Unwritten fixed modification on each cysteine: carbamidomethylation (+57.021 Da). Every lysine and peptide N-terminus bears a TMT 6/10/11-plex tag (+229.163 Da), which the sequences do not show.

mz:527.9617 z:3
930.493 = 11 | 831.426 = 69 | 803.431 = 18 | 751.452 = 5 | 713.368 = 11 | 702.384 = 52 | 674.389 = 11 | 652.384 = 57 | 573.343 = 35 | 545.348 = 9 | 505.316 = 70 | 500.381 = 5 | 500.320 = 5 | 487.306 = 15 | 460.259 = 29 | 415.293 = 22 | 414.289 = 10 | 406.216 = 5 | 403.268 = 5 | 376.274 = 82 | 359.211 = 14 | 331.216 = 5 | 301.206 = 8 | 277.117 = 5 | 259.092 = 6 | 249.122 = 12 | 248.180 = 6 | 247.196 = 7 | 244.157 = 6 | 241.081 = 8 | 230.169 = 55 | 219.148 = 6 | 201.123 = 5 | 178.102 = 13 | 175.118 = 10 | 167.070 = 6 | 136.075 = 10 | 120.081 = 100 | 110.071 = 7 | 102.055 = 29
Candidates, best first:
* ETLEEVFEK | 99%
PTMs: only the fixed ones
Molecular formula: C66[13C]8H118N12[15N]2O23
Calculated mass: 1580.8703 Da
Error: -4.5 ppm
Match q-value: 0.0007
Organism: Mus musculus
Order taken from the database: none
Fragment assignments:
930.493 = 11 = b6 | 831.426 = 69 = b5 | 803.431 = 18 = a5 | 751.452 = 5 = y4 | 713.368 = 11 = unassigned | 702.384 = 52 = b4 | 674.389 = 11 = a4 | 652.384 = 57 = y3 | 573.343 = 35 = b3 | 545.348 = 9 = a3 | 505.316 = 70 = y2 | 500.381 = 5 = unassigned | 500.320 = 5 = unassigned | 487.306 = 15 = y2-H2O | 460.259 = 29 = b2 | 415.293 = 22 = unassigned | 414.289 = 10 = unassigned | 406.216 = 5 = unassigned | 403.268 = 5 = unassigned | 376.274 = 82 = y1 | 359.211 = 14 = b1 | 331.216 = 5 = a1 | 301.206 = 8 = unassigned | 277.117 = 5 = int. FE | 259.092 = 6 = int. EE | 249.122 = 12 = int. FE-CO | 248.180 = 6 = unassigned | 247.196 = 7 = unassigned | 244.157 = 6 = y2-H2O++ | 241.081 = 8 = int. EE-H2O | 230.169 = 55 = cleaved tag | 219.148 = 6 = unassigned | 201.123 = 5 = unassigned | 178.102 = 13 = unassigned | 175.118 = 10 = unassigned | 167.070 = 6 = unassigned | 136.075 = 10 = unassigned | 120.081 = 100 = imm F | 110.071 = 7 = unassigned | 102.055 = 29 = imm E

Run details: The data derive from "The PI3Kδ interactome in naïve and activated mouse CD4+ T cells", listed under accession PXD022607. Organism: Mus musculus. Conditions of this sample: material: CD4+ T cell blasts; extract: streptavidin affinity purification; mixed: p110δ-AviTag vs control pull-down, unstimulated vs TCR-stimulated. Digestion was done with trypsin. The fragmentation method was HCD, and the measurements were made on Q Exactive Plus.